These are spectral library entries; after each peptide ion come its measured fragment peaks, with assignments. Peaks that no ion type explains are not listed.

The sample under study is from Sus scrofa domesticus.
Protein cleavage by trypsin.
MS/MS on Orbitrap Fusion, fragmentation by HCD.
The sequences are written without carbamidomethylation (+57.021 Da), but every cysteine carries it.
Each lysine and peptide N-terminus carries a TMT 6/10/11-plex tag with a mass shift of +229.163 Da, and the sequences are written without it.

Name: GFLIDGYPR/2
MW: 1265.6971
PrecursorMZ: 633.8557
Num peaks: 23
120.081 9 immonium F
136.075 21 immonium Y
158.092 10 y1-NH3
175.119 19 y1
229.118 3 int. ID
230.170 33 intact tag
255.145 52 y2-NH3
259.196 4 a1
272.171 13 y2
287.191 15 b1
406.265 13 a2
434.259 25 b2
492.255 100 y4
519.349 7 a3
547.343 29 b3
607.283 5 y5
660.425 13 b4
720.363 4 y6
775.452 48 b5
832.474 34 b6
967.542 15 a7
980.514 5 y8
995.536 10 b7
Certainty: 99%

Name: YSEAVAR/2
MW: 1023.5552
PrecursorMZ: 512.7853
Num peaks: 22
102.055 7 immonium E
112.087 5 immonium R-NH3
136.076 6 immonium Y
158.092 19 y1-NH3
175.119 78 y1
229.129 15 y2-NH3
230.170 100 intact tag
246.155 5 y2
288.118 8 int. SEA
365.238 9 a1
393.233 6 b1
416.261 17 y4
480.263 6 b2
545.302 9 y5
581.314 5 a3
609.306 33 b3
632.334 11 y6
652.349 9 a4
680.342 59 b4
751.412 8 a5
779.410 28 b5
850.440 5 b6
Certainty: 99%

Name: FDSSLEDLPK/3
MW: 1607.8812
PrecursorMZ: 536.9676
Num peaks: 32
102.055 9 immonium E
120.081 3 immonium F
201.123 7 int. SL
215.139 3 int. LE-CO
227.066 5 int. ED-H2O
229.118 2 int. DL
230.170 27 intact tag
237.168 25 y2²⁺
243.134 4 int. LE
245.076 3 int. ED
349.243 2 a1
358.161 2 int. LED
359.249 2 y1-NH3
376.275 67 y1
377.238 5 b1
473.328 100 y2
492.265 14 b2
551.304 2 a3
561.286 3 b3-H2O
579.297 10 b3
586.412 3 y3
638.334 10 a4
648.319 19 b4-H2O
666.329 41 b4
701.439 4 y4
751.418 8 a5
761.403 3 b5-H2O
779.413 17 b5
880.461 1 a6
908.456 8 b6
1005.471 2 b7-H2O
1023.481 37 b7
Certainty: 99%